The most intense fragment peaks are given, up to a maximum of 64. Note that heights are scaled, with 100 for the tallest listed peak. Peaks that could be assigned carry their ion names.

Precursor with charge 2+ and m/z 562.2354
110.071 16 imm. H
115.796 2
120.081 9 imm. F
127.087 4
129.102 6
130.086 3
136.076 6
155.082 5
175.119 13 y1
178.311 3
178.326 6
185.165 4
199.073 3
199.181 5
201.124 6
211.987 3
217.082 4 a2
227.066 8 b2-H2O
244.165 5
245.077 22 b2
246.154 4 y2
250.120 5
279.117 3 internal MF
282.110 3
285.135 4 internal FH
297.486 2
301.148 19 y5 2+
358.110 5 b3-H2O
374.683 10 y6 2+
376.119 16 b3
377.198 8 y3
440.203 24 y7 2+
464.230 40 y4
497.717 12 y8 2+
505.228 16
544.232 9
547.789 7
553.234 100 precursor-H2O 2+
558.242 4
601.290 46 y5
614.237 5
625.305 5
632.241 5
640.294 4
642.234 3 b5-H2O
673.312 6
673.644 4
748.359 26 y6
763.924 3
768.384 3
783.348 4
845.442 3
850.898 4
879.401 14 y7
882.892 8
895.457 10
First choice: EDMFHSMAR
Probability: 99%
PTMs: none | Molecular formula: C46H70N14O15S2 | Theoretical neutral mass: 1122.4586 Da | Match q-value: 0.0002 | Stretches of unproven order: none

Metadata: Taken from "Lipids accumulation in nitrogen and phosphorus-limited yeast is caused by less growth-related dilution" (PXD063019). The study's record names Yarrowia lipolytica and Rhodotorula toruloides. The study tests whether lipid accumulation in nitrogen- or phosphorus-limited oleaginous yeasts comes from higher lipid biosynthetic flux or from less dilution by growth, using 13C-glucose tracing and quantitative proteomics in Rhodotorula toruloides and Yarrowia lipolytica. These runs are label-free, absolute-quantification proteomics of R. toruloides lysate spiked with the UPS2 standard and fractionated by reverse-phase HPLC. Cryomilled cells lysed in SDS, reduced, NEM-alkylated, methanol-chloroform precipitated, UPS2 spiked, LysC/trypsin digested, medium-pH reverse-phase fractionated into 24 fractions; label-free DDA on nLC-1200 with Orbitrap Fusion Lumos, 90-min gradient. Sample conditions: strain: IFO0880; material: cells; method: label-free data-dependent acquisition, Orbitrap Fusion Lumos. Digest: trypsin. Peptide fragmentation: HCD.